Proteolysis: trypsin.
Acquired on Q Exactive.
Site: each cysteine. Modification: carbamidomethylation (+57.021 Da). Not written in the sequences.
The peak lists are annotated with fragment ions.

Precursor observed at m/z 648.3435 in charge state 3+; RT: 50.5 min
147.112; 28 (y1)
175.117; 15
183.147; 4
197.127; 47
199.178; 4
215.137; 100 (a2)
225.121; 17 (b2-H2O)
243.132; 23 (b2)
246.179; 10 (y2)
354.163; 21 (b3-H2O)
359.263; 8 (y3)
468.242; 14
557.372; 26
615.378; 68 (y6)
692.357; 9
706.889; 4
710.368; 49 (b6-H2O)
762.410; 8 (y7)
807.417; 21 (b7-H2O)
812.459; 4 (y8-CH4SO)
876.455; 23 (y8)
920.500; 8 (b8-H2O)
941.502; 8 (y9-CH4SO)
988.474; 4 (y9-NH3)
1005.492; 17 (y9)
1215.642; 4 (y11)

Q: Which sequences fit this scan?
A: EIELKDPIENM[Oxidation]GAQLVK
Probability correct: 99%

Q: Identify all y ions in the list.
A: y1, y2, y3, y6, y7, y8, y9 and y11.